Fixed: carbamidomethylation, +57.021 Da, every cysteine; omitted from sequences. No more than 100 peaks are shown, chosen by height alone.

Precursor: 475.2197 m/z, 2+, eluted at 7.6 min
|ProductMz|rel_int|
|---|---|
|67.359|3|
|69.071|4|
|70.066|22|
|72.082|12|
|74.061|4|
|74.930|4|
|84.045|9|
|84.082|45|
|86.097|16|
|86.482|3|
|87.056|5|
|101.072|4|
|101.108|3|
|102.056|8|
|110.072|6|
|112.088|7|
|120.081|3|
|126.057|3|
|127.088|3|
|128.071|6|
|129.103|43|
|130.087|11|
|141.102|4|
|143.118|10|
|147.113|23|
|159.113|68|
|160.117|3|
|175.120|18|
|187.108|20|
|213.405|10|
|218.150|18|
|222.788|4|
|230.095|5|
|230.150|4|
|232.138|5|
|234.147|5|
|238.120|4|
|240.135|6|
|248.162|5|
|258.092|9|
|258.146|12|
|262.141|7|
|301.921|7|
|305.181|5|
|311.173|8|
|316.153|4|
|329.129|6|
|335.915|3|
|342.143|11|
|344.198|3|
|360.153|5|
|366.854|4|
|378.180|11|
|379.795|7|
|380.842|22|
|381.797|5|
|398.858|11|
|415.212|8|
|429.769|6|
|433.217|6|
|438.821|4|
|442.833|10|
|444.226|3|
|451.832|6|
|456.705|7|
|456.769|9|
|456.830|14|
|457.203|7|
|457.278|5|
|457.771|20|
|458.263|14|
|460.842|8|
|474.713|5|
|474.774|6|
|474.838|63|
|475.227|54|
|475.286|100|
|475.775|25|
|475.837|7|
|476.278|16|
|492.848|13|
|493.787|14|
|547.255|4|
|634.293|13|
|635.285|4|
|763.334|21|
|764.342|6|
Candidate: SVESNSNGR
P(correct): 0.99
Modifications: none
Theoretical neutral mass: 948.4261 Da
Bonds covered: 6 of 8
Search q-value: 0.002
Source protein: Pleckstrin (PLEK, P08567)
Taxon: Homo sapiens
Peptide ends: one end was not made by the enzyme
Order not shown by the fragments: S1-V2, S6-N7
Fragment ions:
72.082  imm(V)
84.045  imm(E-H2O)
87.056  imm(N)
102.056  imm(E)
112.088  imm(R-NH3)
159.113  a2
160.117  a2 13C
175.120  y1
187.108  b2
232.138  y2
316.153  b3
415.212  y4-H2O
433.217  y4
547.255  y5
634.293  y6
763.334  y7
764.342  y7 13C

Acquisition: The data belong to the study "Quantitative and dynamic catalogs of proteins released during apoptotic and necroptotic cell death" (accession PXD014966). Biological source: Homo sapiens. Conditions of this sample: time: 7 h; method: label-free. The protein sample was treated with trypsin for digestion. Dissociation method: HCD.